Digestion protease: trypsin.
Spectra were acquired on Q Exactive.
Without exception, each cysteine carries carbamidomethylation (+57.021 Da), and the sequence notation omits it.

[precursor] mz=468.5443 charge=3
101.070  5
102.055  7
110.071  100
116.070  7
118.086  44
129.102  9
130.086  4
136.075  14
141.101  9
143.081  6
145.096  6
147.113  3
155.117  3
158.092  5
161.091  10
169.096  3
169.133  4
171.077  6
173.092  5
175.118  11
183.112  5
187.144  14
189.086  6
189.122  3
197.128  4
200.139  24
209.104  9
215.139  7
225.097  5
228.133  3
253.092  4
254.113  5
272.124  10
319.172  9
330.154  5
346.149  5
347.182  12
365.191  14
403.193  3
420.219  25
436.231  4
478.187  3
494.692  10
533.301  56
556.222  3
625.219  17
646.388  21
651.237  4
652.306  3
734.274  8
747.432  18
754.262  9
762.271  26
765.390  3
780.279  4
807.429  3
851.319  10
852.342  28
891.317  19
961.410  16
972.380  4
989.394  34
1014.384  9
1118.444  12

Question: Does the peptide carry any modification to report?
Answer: No, there is none to report.

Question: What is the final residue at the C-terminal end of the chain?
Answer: Valine [V].

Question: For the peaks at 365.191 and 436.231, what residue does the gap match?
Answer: The distance between the peaks is 71.040, which fits the residue mass of alanine (A), 71.037.

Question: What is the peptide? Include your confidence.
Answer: NIHAEGDDHEPAV
Confidence: almost certain

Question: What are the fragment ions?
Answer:
ion	m/z
immonium E	102.06
immonium H	110.07
y1	118.09
y2	189.12
a2	200.14
b2	228.13
b3-H2O	347.18
b3	365.19
b4	436.23
b8	852.34
a9	961.41
b9-NH3	972.38
b9	989.39
b10	1118.44

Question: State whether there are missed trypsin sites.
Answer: Missed sites: 0.

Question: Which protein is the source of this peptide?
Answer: CpXC domain-containing protein (HMPREF9195_01897, A0AA87NP76, Treponema medium), residues 211 to 223.